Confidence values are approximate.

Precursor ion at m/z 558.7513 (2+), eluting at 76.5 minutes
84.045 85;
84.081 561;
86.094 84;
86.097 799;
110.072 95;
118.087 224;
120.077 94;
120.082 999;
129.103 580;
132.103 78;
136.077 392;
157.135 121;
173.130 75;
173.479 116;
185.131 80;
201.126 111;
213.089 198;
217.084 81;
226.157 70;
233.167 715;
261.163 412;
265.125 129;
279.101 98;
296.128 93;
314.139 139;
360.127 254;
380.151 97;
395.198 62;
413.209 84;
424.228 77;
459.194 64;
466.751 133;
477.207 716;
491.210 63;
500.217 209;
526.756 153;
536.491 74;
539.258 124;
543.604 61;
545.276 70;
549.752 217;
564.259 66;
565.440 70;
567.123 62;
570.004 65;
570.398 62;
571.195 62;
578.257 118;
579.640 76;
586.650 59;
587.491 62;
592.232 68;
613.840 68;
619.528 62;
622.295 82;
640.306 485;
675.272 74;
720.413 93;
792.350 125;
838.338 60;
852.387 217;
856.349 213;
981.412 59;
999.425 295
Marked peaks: {"118.087": "y1+ +V", "265.125": "y2+ +M(ox)", "380.151": "y3+ +D", "477.207": "y4+ +P", "578.257": "y5+ +T", "856.349": "y7+ +YD", "261.163": "b2+ +FL", "424.228": "b3+ +Y", "539.258": "b4+ +D", "640.306": "b5+ +T", "852.387": "b7+ +PD", "999.425": "b8+ +M(ox)", "201.126": "y2-CH4SO+", "413.209": "y4-CH4SO+", "459.194": "y4-H2O+", "675.272": "y6-H2O+", "792.350": "y7-CH4SO+", "838.338": "y7-H2O+", "622.295": "b5-H2O+", "981.412": "b8-H2O+", "233.167": "a2+", "526.756": "precursor-CH4SO++", "549.752": "precursor-H2O++", "213.089": "internal PD", "217.084": "internal DT", "279.101": "internal YD", "296.128": "internal DTP-H2O", "314.139": "internal DTP", "360.127": "internal PDM(ox)", "86.097": "immonium L/I", "120.082": "immonium F", "136.077": "immonium Y"}
Candidate sequences: {"FLYDTPDM(ox)V": 0.99}
Elemental formula: C51H73N9O17S
Precursor mass error: +3.2 ppm
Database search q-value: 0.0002
Protein: Nebulin (NEB, P20929)
Protein positions: 6805-6813
Organism: Homo sapiens

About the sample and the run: The analysed material came from Homo sapiens. Experimental condition: run type: fraction series; strain: SK-N-MC expressing HLA-A*02:01; material: cells; health: Ewing sarcoma; treatment: interferon gamma; dose: 100 IU/mL; time: 24 h; extract: HLA class I peptides (bb7.2 immunoprecipitation); fraction: 4. The peptides were measured without protease digestion. Which instrument and fragmentation? Orbitrap Fusion and HCD.